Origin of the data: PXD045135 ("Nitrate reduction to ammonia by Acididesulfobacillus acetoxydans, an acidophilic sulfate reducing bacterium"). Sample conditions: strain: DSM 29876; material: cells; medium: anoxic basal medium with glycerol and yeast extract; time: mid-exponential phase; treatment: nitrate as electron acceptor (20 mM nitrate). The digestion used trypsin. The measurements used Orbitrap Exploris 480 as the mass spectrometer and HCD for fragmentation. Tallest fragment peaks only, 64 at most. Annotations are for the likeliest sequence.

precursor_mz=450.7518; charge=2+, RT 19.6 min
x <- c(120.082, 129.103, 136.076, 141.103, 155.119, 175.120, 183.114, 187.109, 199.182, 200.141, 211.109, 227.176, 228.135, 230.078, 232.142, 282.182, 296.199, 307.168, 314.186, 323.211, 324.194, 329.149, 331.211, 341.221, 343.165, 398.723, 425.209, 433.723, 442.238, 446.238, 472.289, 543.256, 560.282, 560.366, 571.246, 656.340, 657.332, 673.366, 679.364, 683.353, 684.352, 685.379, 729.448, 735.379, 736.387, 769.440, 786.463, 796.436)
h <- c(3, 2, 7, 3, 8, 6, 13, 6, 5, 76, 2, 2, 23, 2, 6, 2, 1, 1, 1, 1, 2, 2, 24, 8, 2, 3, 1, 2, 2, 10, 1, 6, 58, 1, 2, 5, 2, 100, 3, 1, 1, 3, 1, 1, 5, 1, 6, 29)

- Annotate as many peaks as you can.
  175.120 y(1)
232.142 y(2)
331.211 y(3)
446.238 y(4)
560.282 y(5)
673.366 y(6)
228.135 b(2)
341.221 b(3)
314.186 y(3)-17
543.256 y(5)-17
656.340 y(6)-17
211.109 b(2)-17
323.211 b(3)-18
324.194 b(3)-17
200.141 a(2)
442.238 parent-17(2+)
199.182 internal LL-28
227.176 internal LL
230.078 internal ND
329.149 internal NDV
343.165 internal LND

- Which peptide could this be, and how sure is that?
  NLLNDVGR (99%)

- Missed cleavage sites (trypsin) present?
  No missed sites.